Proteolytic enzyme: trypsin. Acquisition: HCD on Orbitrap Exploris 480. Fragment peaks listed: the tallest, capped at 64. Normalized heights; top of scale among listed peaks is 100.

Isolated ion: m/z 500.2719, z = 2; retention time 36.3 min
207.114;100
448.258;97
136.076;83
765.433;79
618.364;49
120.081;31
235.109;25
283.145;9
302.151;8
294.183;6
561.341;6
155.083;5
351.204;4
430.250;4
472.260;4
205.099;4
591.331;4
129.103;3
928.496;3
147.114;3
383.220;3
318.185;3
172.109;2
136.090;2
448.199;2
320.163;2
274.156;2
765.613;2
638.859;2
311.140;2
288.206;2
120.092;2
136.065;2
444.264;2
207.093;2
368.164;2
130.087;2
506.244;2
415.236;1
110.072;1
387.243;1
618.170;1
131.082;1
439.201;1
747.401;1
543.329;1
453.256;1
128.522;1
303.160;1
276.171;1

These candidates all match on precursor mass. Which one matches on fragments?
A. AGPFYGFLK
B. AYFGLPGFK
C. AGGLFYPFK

B (AYFGLPGFK).

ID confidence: very strong
Annotation:
mz,ion
120.081,immonium F
129.103,y1-H2O
130.087,y1-NH3
136.076,immonium Y
147.114,y1
155.083,int. PG
205.099,int. FG
207.114,a2
235.109,b2
276.171,y2-H2O
283.145,int. YF-CO
294.183,y2
302.151,int. PGF
311.140,int. YF
318.185,int. FGL
351.204,y3
368.164,int. YFG
383.220,y7 2+
415.236,int. FGLP
430.250,y4-H2O
439.201,b4
448.258,y4
561.341,y5
618.364,y6
765.433,y7
928.496,y8